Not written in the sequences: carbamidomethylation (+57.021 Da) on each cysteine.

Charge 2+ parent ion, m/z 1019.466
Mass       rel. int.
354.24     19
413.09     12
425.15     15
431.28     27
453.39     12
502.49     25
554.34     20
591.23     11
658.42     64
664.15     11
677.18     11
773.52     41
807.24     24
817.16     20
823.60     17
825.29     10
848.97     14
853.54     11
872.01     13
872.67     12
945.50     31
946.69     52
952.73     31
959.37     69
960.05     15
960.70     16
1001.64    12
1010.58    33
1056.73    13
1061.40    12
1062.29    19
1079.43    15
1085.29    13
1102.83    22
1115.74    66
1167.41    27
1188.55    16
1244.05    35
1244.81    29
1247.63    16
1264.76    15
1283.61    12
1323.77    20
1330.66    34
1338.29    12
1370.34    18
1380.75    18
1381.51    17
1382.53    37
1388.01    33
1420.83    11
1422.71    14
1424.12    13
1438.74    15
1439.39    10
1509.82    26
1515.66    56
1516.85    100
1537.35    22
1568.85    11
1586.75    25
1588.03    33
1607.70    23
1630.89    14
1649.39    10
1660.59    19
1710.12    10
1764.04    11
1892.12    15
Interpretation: AGS[Phospho]GVAGAGSGAGVGEDGVAGVAGK - 99%
Mods: phosphorylation on S3 | Theoretical neutral mass: 2036.9164 Da | Share of listed intensity explained: 47% | Neutral mass: 2036.917 Da | Stretches of unproven order: A1-S3, G4-V5, G7-A8, G11-A12, G13-V14, G15-E16, G18-V19, G21-V22, A23-K25
Peak assignments:
ion	m/z
b5-H3PO4	354.24
b6-H3PO4	425.15
y5	431.28
y6	502.49
y8	658.42
y9	773.52
b12-H3PO4	825.29
y22++	872.01
y11	959.37
precursor-H2O++	1010.58
b14-H2O	1061.40
b14	1079.43
y13	1115.74
b16-H3PO4	1167.41
y15	1244.05
b16-H2O	1247.63
y16	1330.66
b17	1380.75
y17	1388.01
b19-H3PO4	1438.74
b20-H3PO4	1509.82
y19	1515.66
y20-H2O	1568.85
y20	1586.75
b20	1607.70
b22	1764.04

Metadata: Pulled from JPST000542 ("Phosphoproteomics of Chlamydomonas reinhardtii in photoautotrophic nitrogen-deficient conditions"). The study asks which phosphorylation events depend on the kinase TAR1 in Chlamydomonas reinhardtii under photoautotrophic nitrogen-deficient conditions with air containing 5% CO2. Wild type, the tar1-1 mutant and a third line (C1, probably a complemented line) were sampled at 0, 0.5 and 6 h, with four replicates each, for phosphoproteomics. Conditions of this sample: organism: Chlamydomonas reinhardtii; material: cells; genotype: tar1-1 mutant; medium: photoautotrophic, nitrogen-deficient, air with 5% CO2. Digest: trypsin. Instrument: LTQ Orbitrap. Expect fragment mass errors of up to 0.5 m/z.